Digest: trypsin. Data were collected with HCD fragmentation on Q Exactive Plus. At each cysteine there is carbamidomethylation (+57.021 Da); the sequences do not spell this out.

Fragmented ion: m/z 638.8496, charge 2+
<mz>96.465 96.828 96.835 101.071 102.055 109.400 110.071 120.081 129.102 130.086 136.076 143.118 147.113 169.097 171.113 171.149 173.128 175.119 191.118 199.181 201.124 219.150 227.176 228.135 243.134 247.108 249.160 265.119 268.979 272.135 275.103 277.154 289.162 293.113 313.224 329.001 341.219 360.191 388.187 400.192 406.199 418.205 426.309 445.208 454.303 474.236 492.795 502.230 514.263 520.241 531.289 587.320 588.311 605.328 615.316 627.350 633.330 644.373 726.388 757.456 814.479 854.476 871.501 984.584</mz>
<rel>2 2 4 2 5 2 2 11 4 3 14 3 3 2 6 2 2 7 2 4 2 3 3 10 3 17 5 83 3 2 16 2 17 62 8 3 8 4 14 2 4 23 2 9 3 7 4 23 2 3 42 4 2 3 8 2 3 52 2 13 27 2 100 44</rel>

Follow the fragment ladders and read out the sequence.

Precursor: m/z 638.8496; charge: 2+; neutral mass: 1275.685 Da.

The y-ion series, read from the C-terminus, with a start of 19.018 (water plus a proton):
y1 175.119: +156.101 = R
y2 289.162: +114.043 = N
y3 418.205: +129.043 = E
y4 531.289: +113.084 = L/I
y5 644.373: +113.084 = L/I
y6 757.456: +113.083 = L/I
y7 814.479: +57.023 = G
y8 871.501: +57.022 = G
y9 984.584: +113.083 = L/I
From the end of the y ladder to the whole peptide (MH+): 292.11 = a gap consistent with E + Y

Stepping through the b ions from the N-terminus, beginning from a proton (1.007):
b2 293.113: +292.106 = a gap consistent with E + Y
b3 406.199: +113.086 = L/I
b? 520.241: +114.042 = tentatively N, or G + G
b? 633.330: +113.089 = L/I

These singly charged ions give only part of the sequence: [gap 292.106]LGGLLLENR. L = Leu or Ile.

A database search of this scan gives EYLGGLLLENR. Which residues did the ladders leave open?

292.106: EY, 292.106 by calculation
Whole peptide: calculated 1275.682 Da, measured 1275.685.

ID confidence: 0.99
Peak labels:
a_1	102.06
Y immonium	136.08
int(LG-CO)	143.12
int(LG)	171.11
y_1	175.12
int(LL-CO)	199.18
int(LL)	227.18
int(LGG)	228.14
int(LE)	243.13
int(YL-CO)	249.16
a_2	265.12
y_2-NH3	272.14
b_2-H2O	275.10
int(YL)	277.15
y_2	289.16
b_2	293.11
int(LGGL)	341.22
b_3-H2O	388.19
y_3-H2O	400.19
b_3	406.20
y_3	418.21
b_4-H2O	445.21
y_9++	492.80
b_5-H2O	502.23
y_4-NH3	514.26
b_5	520.24
y_4	531.29
a_6	605.33
b_6-H2O	615.32
y_5-NH3	627.35
b_6	633.33
y_5	644.37
y_6	757.46
y_7	814.48
y_8-NH3	854.48
y_8	871.50
y_9	984.58